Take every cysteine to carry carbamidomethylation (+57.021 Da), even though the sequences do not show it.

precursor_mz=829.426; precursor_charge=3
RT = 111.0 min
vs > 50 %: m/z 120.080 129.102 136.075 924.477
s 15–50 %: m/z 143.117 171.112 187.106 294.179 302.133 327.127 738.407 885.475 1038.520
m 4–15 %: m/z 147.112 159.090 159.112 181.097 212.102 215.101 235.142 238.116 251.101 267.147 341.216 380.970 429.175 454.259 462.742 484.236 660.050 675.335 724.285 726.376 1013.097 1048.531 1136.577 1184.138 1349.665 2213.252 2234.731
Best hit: GLLKPNDFYSVDVNPTGIDFFK (0.90)
Chemical formula: C117H172N26O34
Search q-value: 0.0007
From protein: Alpha-galactosidase (bma-gana-1, A0A0K0JI77)
Measured neutral mass: 2485.256 Da
Marked peaks:
y1: 147.112
y2: 294.179
y6: 726.376
y8: 924.477
y8^2: 462.742
y9: 1038.520
b2: 171.112
b7: 738.407
b8: 885.475
b9: 1048.531
b12: 1349.665
b12^2: 675.335
y1-H2O: 129.102
a2: 143.117
int(SV-CO): 159.112
int(SV): 187.106
int(PN): 212.102
int(VD): 215.101
int(YS): 251.101
int(SVD): 302.133
int(PND): 327.127
int(PTGID): 484.236
int(PNDFYS): 724.285
Imm-F: 120.080
Imm-Y: 136.075

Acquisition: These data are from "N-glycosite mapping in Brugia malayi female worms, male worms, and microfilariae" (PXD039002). The material is from Brugia malayi. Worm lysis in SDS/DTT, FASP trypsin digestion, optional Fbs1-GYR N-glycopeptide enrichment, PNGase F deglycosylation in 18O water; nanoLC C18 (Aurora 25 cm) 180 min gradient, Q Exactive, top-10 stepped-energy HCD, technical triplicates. Recorded for this sample: material: whole worms; time: adult female; treatment: PNGase F deglycosylation in 18O water; extract: total tryptic peptides (no enrichment). The sample was digested using trypsin. Fragmentation: HCD; instrument: Q Exactive.